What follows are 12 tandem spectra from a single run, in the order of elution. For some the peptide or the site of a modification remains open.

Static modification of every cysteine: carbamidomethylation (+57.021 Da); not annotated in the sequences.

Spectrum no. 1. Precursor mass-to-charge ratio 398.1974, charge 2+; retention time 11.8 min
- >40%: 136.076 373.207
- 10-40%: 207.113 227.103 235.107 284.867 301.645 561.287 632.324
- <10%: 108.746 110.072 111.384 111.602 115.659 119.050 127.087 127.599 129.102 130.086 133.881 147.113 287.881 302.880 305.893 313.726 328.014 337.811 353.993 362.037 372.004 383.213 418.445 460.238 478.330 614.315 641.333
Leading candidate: YATSPEK
Certainty: confident
Other possibilities: none close
Calculated monoisotopic mass: 794.3810 Da; Mass error: -1.0 ppm; Order not fixed by the main ion series: P5-E6
Labelled peaks:
136.076,Imm-Y
373.207,y3
207.113,a2
632.324,y6
561.287,y5
235.107,b2
227.103,int. PE
129.102,y1-18
460.238,y4
147.113,y1
130.086,y1-17
614.315,y6-18

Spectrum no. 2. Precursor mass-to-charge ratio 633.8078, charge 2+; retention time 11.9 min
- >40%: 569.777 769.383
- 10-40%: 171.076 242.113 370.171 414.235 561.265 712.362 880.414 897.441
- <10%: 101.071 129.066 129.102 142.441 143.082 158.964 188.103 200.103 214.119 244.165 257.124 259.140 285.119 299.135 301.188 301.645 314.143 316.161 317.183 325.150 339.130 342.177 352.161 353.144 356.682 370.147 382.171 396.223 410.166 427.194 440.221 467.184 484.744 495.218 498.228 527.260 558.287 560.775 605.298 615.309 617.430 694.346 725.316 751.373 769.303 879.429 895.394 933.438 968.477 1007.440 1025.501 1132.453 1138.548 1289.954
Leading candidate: GAP(ox)GAQGPGGSP(ox)GPK
Certainty: leaning
Other possibilities: none close
Labelled peaks:
569.777,y13^2
769.383,y9
712.362,y8
370.171,b5
242.113,b3
414.235,y4
880.414,y10-17
171.076,int. P(ox)G
561.265,y13-17^2
897.441,y10
342.177,a5
1025.501,y12
968.477,y11
560.775,y13-18^2
299.135,b4
427.194,int. P(ox)GAQG
440.221,y10-18^2
101.071,a2
1138.548,y13
558.287,y6
244.165,y2
615.309,y7
751.373,y9-18
257.124,int. GAQ
356.682,y8^2
879.429,y10-18
214.119,a3
129.066,b2
200.103,int. AQ
498.228,b6
396.223,y4-18
143.082,int. P(ox)G-28
694.346,y8-18
301.188,y3
352.161,b5-18
484.744,y11^2
129.102,y1-18
605.298,y14^2
314.143,int. GAQG

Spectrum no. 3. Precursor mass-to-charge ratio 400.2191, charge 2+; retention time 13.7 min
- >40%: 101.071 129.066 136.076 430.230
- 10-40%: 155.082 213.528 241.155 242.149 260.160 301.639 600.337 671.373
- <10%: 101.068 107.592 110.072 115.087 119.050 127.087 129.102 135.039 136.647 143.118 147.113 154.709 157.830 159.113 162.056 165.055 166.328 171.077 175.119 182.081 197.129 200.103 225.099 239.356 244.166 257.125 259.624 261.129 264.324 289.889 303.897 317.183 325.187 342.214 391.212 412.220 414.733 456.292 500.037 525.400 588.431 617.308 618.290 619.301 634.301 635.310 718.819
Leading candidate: GAAGIP(ox)GP(ox)K
Certainty: leaning
Other possibilities: none close
Labelled peaks:
430.230,y4
101.071,a2
129.066,b2
671.373,y7
600.337,y6
260.160,y2
242.149,y2-18
129.102,y1-18
412.220,y4-18
635.310,b8-18
171.077,int. P(ox)G
257.125,b4
317.183,y3
200.103,b3
391.212,p-18^2
147.113,y1

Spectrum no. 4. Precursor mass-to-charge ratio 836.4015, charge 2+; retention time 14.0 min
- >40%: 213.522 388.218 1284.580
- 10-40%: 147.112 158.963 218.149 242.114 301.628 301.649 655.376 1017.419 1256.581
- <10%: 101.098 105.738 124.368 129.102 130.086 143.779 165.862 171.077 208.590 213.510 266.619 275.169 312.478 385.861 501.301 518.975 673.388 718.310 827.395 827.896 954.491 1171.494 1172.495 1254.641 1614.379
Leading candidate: GSSGESGRP(ox)GEPGLP(ox)GAK
Certainty: tentative
Other possibilities: none close
Labelled peaks:
388.218,y4
1284.580,b14
1256.581,a14
655.376,y7
1017.419,b11
242.114,int. P(ox)GA
147.112,y1
218.149,y2
1172.495,b13 13C
954.491,y10
171.077,int. P(ox)G
1171.494,b13
130.086,y1-17
827.896,p-18^2 13C
275.169,y3
718.310,b8
129.102,y1-18
827.395,p-18^2
1254.641,y13
501.301,y5

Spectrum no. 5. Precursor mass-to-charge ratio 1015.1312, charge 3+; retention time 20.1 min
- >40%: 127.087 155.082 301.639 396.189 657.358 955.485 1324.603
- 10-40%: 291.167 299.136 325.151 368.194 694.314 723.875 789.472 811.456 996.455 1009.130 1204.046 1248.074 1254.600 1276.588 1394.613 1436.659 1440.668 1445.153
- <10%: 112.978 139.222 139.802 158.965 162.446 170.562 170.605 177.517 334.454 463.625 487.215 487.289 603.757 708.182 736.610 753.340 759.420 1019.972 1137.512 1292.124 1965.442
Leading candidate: GPP(ox)GAPGSP(ox)GAQGFQGHAGEP(ox)GEP(ox)GQP(ox)GPVGSK
Certainty: doubtful
Other possibilities: none close
Labelled peaks:
1324.603,y28^2
396.189,b5
657.358,y7
127.087,a2
155.082,b2
955.485,y10
1254.600,y13
1445.153,y31^2
368.194,a5
1204.046,y25^2
325.151,b4
1440.668,y15
1436.659,y31-17^2
1009.130,p-18^3
291.167,y3
299.136,int. P(ox)GQ
487.289,y5

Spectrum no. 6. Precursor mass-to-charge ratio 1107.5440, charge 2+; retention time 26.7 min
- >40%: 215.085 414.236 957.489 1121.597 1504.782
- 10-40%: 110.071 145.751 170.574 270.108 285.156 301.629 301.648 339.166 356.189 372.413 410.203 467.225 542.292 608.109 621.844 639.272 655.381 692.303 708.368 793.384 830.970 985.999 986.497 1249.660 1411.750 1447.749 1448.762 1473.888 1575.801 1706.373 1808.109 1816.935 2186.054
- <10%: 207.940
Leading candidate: GDAGPP(ox)GAAGPTGAP(ox)GPAGALGAP(ox)GPK
Certainty: doubtful
Other possibilities: none close
Labelled peaks:
1121.597,y13
957.489,y23^2
414.236,y4
1504.782,y18
1448.762,y17 13C
1447.749,y17
639.272,b8
542.292,y6
1575.801,y19
986.497,y24^2 13C
467.225,int. PP(ox)GAAG
1816.935,y22
339.166,int. AGPP(ox)
1249.660,y15
410.203,int. PP(ox)GAA
692.303,b9-18
985.999,y24^2
655.381,y7

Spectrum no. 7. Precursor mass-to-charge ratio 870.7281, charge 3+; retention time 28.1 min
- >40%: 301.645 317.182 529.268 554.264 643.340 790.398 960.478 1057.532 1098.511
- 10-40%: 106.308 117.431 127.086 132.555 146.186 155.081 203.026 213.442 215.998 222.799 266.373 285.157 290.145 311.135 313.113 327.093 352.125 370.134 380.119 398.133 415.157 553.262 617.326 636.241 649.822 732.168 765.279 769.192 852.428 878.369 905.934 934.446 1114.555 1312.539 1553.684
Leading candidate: GNDGAP(ox)GSAGPP(ox)GSTGPSGPP(ox)GFP(ox)GGVGP(ox)K
Certainty: doubtful
Other possibilities: none close
Labelled peaks:
1057.532,y11
643.340,y7
529.268,y11^2
960.478,y10
317.182,y3
1098.511,y25^2
905.934,y20^2
155.081,int. GP
327.093,b4-17
934.446,y21^2
415.157,b5
127.086,int. GP-28
1114.555,y12
649.822,y14^2
1312.539,b16
398.133,b5-17

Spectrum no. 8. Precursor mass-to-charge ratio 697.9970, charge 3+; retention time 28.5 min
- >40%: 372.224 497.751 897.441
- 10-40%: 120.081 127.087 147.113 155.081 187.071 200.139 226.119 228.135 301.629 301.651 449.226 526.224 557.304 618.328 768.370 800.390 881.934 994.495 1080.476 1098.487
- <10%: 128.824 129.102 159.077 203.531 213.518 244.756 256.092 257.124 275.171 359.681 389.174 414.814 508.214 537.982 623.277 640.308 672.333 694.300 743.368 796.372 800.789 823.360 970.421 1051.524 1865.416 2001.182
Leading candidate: GESGPP(ox)GPAGFAGPPGADGQPGAK
Certainty: leaning
Other possibilities: none close
Labelled peaks:
897.441,y10
497.751,y11^2
372.224,y4
449.226,y10^2
155.081,int. GP
127.087,int. GP-28
200.139,y2-18
800.390,y9
557.304,y6
1098.487,b13
120.081,Imm-F
994.495,y11
147.113,y1
1080.476,b13-18
187.071,b2
226.119,int. QP
526.224,int. PGADGQ
743.368,y8
1051.524,y12
672.333,y7
129.102,y1-18
970.421,b11
823.360,b10
159.077,a2
275.171,y3
256.092,b3-18

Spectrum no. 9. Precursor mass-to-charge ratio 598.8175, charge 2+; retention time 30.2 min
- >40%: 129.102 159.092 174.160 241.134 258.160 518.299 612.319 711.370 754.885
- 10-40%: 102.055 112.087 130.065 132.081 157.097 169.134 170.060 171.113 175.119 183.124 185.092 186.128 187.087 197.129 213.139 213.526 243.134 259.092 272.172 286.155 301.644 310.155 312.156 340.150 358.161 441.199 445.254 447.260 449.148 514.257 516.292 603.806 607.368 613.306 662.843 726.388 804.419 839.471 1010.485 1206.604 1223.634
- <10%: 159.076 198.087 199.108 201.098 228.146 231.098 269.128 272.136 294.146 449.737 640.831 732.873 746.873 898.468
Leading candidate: EEVLIGGSHQK
Certainty: leaning
Other possibilities: none close
Labelled peaks:
129.102,y1-18
259.092,b2
613.306,y6
726.388,y7
358.161,b3
839.471,y8
340.150,b3-18
102.055,a1
231.098,a2

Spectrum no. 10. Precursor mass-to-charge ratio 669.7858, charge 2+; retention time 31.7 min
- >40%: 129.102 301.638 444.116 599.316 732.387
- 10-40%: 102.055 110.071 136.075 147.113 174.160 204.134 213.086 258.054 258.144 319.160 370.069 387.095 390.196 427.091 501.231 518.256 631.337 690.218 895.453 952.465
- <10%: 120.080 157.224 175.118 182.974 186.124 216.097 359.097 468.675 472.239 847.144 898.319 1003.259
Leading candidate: CN(-nh3)EGYTLQADGK
Certainty: leaning
Other possibilities: none close
Labelled peaks:
129.102,y1-18
444.116,b4
732.387,y7
136.075,Imm-Y
427.091,b4-17
204.134,y2
631.337,y6
390.196,y4
102.055,Imm-E
370.069,b3-17
258.054,b2
147.113,y1
952.465,y9
518.256,y5
501.231,y5-17
387.095,b3
895.453,y8
319.160,y3
690.218,b6-18
359.097,a3
186.124,y2-18

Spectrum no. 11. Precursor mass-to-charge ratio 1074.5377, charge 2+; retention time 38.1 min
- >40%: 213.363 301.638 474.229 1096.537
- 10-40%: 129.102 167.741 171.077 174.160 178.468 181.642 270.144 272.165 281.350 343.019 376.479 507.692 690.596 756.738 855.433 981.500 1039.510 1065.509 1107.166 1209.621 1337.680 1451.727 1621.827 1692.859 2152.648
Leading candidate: GEP(ox)GVAGLNGALGPSGPGGIP(ox)GER
Certainty: tentative
Other possibilities: none close
Labelled peaks:
1096.537,y12
474.229,y4
1621.827,y18
1209.621,y13
1692.859,y19
1451.727,y16
1337.680,y15
270.144,int. P(ox)GV
981.500,y22^2
855.433,y9
1039.510,y11
171.077,int. P(ox)G

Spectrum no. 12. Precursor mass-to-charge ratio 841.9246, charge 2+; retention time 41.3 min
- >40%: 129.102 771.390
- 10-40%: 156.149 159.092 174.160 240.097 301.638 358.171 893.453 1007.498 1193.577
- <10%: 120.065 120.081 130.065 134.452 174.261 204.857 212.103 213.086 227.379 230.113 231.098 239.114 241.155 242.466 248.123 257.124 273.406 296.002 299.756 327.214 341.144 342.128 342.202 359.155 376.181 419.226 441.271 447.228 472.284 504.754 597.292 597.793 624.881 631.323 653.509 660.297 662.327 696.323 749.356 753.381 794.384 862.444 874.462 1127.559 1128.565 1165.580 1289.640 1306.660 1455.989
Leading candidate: KFNSNASIITTEDNK at M+1
Certainty: leaning
Other possibilities: none close
Labelled peaks:
129.102,y1-18
358.171,y3-18
1306.660,b12
749.356,b7
120.081,Imm-F
862.444,b8
1289.640,b12-17
359.155,y3-17
662.327,b6
376.181,y3

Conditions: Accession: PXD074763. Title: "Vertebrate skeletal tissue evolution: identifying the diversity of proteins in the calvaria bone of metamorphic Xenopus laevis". Organism(s): Xenopus laevis. The study characterises the protein composition of calvaria (frontoparietal) bone from metamorphic Xenopus laevis tadpoles, to compare variation between sister proteins produced by gene duplication. Bone matrix proteins were extracted sequentially with guanidine (E1) and then EDTA (E2) and analysed by shotgun proteomics. The sample: material: calvaria bone (frontoparietal); time: stage NF60 (metamorphic tadpole). The digest was prepared with trypsin. How were the spectra acquired? On Q Exactive HF-X, using HCD.